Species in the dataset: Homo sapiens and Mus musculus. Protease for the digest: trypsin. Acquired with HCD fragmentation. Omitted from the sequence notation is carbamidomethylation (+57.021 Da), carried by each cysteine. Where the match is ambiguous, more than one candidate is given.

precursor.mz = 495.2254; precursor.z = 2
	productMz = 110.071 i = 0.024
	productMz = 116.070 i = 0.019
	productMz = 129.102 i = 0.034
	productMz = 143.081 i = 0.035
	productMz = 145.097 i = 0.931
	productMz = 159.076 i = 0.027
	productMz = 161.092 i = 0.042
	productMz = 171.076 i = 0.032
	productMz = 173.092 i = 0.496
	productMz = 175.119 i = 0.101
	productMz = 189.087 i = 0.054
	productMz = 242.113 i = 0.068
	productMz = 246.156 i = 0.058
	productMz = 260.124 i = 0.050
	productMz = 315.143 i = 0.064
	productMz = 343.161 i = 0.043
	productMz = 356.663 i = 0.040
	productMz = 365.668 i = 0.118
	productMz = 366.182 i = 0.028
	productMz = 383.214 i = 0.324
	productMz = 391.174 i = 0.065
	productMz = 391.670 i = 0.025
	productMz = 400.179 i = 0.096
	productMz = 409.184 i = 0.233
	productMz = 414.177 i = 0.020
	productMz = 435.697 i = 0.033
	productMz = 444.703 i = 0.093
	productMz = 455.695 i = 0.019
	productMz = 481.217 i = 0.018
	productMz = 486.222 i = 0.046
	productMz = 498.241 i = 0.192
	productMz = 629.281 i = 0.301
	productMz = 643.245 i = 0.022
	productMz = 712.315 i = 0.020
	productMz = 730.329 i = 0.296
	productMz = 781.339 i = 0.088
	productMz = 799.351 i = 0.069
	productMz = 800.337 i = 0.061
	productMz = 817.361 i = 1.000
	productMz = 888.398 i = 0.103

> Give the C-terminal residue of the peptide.
R, arginine.

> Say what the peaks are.
175.119 -> y1 +R | 246.156 -> y2 +A | 383.214 -> y3 +H | 498.241 -> y4 +D | 629.281 -> y5 +M | 315.143 -> y5 2+ | 730.329 -> y6 +T | 365.668 -> y6 2+ | 817.361 -> y7 +S | 409.184 -> y7 2+ | 888.398 -> y8 +A | 444.703 -> y8 2+ | 173.092 -> b2 +TA | 260.124 -> b3 +S | 481.217 -> y4-NH3 | 712.315 -> y6-H2O | 356.663 -> y6-H2O 2+ | 799.351 -> y7-H2O | 800.337 -> y7-NH3 | 400.179 -> y7-H2O 2+ | 435.697 -> y8-H2O 2+ | 242.113 -> b3-H2O | 343.161 -> b4-H2O | 145.097 -> a2 | 486.222 -> parent-H2O 2+ | 159.076 -> AS internal | 161.092 -> ST-CO internal | 171.076 -> ST-H2O internal | 189.087 -> ST internal | 110.071 -> Imm-H

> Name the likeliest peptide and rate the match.
TASTMDHAR, 0.99

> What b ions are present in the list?
b2 and b3.

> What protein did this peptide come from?
Myelin basic protein (MBP, P02686, Homo sapiens), residues 151 to 159; it is shared, with other genes numbering 1.